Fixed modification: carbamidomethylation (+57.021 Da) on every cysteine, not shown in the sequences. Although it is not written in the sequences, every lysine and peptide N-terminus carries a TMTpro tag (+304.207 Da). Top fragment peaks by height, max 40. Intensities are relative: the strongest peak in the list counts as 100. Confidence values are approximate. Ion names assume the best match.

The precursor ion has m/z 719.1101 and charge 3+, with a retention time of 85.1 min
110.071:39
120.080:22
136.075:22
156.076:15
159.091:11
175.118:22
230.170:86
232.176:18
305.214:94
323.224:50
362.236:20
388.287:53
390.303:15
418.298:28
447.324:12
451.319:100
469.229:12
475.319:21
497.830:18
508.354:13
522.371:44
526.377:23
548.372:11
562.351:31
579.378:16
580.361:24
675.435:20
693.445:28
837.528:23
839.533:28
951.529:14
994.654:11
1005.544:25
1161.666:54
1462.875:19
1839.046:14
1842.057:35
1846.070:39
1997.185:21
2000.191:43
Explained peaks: 451.319 y1 +K, 580.361 y2 +E, 693.445 y3 +L, 951.529 y5 +EE, 1161.666 y7 +PL, 362.236 b1 +G, 475.319 b2 +L, 562.351 b3 +S, 994.654 b4 +K, 497.830 b4++, 1462.875 b8, 675.435 y3-H2O, 447.324 a2, 469.229 internal PLEE, 305.214 cleaved tag
Best match: GLSKPLEELEK
Chance of being right: 0.99
Calculated monoisotopic mass: 2154.3082 Da | Bond coverage: 8 of 10 | Source protein: Nuclear receptor corepressor 2 (Ncor2, Q9WU42) | Protein positions: 2024-2034 | Organism: Mus musculus | Precursor neutral mass: 2154.308 Da

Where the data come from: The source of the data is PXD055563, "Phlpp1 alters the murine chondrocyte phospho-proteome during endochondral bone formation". The origin of the sample is Mus musculus. Sample details: material: chondrocytes; extract: total protein (unenriched); fraction: 09. The protein sample was treated with trypsin for digestion. Mass spectrometer used: Orbitrap Fusion Lumos.